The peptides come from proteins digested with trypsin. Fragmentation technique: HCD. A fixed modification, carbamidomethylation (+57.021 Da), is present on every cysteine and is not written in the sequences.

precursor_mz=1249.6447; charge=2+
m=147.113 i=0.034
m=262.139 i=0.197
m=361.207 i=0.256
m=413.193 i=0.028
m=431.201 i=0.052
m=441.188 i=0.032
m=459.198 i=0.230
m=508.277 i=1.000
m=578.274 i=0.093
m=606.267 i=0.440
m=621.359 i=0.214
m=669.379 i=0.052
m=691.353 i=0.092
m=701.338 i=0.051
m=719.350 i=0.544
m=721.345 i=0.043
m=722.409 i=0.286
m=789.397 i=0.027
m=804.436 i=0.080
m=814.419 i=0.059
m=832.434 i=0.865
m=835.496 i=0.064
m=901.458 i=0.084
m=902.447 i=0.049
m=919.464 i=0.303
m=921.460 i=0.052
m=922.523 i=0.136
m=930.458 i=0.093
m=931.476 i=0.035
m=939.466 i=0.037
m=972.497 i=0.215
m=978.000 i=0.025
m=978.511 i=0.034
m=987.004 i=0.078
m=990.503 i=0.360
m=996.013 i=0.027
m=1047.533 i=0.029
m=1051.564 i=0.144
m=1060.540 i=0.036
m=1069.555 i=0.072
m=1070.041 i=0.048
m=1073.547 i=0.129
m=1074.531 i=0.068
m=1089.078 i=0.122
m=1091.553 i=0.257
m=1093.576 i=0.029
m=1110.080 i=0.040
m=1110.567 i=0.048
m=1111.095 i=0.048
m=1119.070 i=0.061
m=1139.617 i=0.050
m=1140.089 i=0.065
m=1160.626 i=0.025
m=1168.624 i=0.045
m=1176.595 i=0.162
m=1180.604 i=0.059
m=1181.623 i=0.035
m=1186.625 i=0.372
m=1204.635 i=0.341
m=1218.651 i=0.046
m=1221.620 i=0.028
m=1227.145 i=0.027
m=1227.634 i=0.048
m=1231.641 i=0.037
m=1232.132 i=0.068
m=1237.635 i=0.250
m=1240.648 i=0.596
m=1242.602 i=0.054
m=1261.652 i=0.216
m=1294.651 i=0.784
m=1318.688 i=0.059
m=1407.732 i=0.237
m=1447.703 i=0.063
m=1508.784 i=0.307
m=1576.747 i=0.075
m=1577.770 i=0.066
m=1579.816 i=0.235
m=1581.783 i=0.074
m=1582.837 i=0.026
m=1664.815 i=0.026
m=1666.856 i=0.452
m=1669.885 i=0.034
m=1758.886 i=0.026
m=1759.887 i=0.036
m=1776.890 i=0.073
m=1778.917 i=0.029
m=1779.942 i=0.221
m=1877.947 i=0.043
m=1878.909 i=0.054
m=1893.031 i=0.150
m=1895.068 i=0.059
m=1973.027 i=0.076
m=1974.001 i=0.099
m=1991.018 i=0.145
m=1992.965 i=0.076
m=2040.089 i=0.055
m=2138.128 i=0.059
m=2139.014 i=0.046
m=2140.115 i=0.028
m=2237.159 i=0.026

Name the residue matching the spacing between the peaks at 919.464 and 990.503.
The peaks are 71.039 apart, matching alanine (A) with residue mass 71.037.

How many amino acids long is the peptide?
A total of 23 residues.

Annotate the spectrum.
y1 +K 147.113, y2 +D 262.139, y3 +V 361.207, y4 +F 508.277, y5 +I 621.359, y6 +T 722.409, y7 +L 835.496, y8 +S 922.523, y9 +E 1051.564, y10 +E 1180.604, y11 +G 1237.635, y12 +G 1294.651, y13 +L 1407.732, y14 +T 1508.784, y15 +A 1579.816, y16 +S 1666.856, y17 +L 1779.942, y18 +L 1893.031, y19 +F 2040.089, y20++ +H 1089.078, y21++ +T 1139.617, b4 459.198, b5 +F 606.267, b6 +L 719.350, b7 +L 832.434, b8 +S 919.464, b9 +A 990.503, b10 +T 1091.553, b11 +L 1204.635, b12 +G 1261.652, b13 +G 1318.688, b14 +E 1447.703, b15 +E 1576.747, b17 +SL 1776.890, b18 +T 1877.947, b18++ 939.466, b19 +I 1991.018, b19++ 996.013, b20++ +F 1069.555, b21 +V 2237.159, b21++ 1119.070, b22++ +D 1176.595, b4-H2O 441.188, b6-H2O 701.338, b7-H2O 814.419, b8-H2O 901.458, b9-H2O 972.497, b10-H2O 1073.547, b11-H2O 1186.625, b17-H2O 1758.886, b18-H2O++ 930.458, b19-H2O 1973.027, b19-H2O++ 987.004, b20-H2O++ 1060.540, b21-H2O++ 1110.080, a4 431.201, a5 578.274, a6 691.353, a7 804.436, p-H2O++ 1240.648, b17-H2O isotope 1759.887

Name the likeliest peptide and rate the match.
1. YGTHFLLSATLGGEESLTIFVDK 99%

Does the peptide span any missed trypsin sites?
Zero.

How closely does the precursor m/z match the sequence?
The m/z calculates to 1249.6443, so the error is +0.3 ppm.

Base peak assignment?
For m/z 508.277, the assignment is y4: the last 4 residues (FVDK), charge 1+.